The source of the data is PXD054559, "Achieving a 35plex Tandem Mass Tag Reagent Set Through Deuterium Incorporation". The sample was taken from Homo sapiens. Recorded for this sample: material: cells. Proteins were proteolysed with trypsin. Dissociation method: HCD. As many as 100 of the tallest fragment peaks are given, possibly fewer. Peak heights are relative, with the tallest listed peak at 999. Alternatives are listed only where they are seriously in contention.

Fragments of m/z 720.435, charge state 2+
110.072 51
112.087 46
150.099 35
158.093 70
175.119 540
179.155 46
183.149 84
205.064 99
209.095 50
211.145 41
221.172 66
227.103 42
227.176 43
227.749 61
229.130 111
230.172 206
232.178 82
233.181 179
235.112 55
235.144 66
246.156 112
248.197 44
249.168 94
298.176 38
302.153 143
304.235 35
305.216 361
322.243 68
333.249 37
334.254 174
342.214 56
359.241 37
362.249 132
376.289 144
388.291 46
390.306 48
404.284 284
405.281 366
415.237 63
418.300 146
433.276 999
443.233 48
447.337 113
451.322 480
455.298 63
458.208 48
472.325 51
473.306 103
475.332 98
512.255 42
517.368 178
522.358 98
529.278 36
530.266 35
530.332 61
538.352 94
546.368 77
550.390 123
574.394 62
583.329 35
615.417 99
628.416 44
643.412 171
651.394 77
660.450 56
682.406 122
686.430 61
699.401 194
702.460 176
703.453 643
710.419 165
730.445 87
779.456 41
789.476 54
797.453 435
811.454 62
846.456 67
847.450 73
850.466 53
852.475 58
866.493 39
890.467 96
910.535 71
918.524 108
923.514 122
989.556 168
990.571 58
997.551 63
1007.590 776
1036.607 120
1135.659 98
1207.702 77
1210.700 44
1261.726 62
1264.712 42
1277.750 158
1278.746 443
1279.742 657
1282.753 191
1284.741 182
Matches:
1) (+304.21)-VLGSQEAK(+304.21) (0.90)
Mods: a TMTpro tag on the N-terminus and a TMTpro tag on K8
Backbone bonds with an ion: 7 of 7
Source protein: EH domain-binding protein 1-like protein 1 (EHBP1L1, Q8N3D4)
Precursor neutral mass: 1438.855 Da
Order not fixed by the main ion series: none
Assigned peaks:
- y(1), 451.32
- y(2), 522.36
- y(3), 651.39
- y(4), 779.46
- y(5), 866.49
- y(6), 923.51
- y(7), 1036.61
- b(1), 404.28
- b(2), 517.37
- b(3), 574.39
- b(5), 789.48
- b(6), 918.52
- b(7), 989.56
- b(4)-H2O, 643.41
- a(1), 376.29
- tag ion, 305.22
Another precursor seems to contribute: (+304.21)-QPISC(+57.02)VK(+304.21) (2+, m/z 720.43): y(2) 550.39, y(3) 710.42, b(4) 730.45, y(4) 797.45, y(5) 910.54, y(6) 1007.59